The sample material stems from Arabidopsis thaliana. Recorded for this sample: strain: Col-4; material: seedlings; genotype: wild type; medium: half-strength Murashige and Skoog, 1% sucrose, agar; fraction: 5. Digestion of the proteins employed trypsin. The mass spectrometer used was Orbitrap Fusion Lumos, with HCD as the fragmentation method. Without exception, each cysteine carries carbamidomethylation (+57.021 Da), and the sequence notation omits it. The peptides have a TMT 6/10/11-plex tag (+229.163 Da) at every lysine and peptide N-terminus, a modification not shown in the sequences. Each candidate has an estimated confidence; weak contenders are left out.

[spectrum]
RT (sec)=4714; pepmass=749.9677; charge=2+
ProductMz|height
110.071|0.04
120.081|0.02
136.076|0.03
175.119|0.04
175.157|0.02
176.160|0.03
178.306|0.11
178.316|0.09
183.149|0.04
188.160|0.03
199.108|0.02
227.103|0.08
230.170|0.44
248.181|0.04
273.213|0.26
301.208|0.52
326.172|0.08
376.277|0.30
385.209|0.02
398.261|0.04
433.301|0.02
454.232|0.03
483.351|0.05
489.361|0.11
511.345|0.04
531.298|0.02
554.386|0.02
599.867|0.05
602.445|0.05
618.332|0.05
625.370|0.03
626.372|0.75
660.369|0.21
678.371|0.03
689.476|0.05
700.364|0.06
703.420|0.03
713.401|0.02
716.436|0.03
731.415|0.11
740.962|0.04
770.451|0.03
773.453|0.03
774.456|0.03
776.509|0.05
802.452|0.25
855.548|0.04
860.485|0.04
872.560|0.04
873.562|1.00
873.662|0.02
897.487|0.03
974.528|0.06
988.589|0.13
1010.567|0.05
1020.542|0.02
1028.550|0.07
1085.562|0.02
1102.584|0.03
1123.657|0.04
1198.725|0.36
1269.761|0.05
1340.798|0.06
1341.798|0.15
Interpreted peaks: 376.277 [y1], 489.361 [y2], 602.445 [y3], 689.476 [y4], 776.509 [y5], 873.562 [y6], 988.589 [y7], 1198.725 [y9], 599.867 [y9++], 301.208 [b1], 398.261 [b2], 511.345 [b3], 626.372 [b4], 897.487 [b7], 1010.567 [b8], 1123.657 [b9], 855.548 [y6-H2O], 273.213 [a1], 483.351 [a3], 740.962 [precursor-H2O++], 326.172 [int PID], 385.209 [int PSSL], 230.170 [intact tag]
Sequences that fit:
* APIDPSSLIK	near certain, 99%
Modifications: only the fixed ones; Chemical formula: C63[13C]8H121N13[15N]2O19; Monoisotopic mass: 1497.9172 Da; Mass error: +2.4 ppm; Explained intensity: 68%; Backbone bonds with an ion: 9 of 9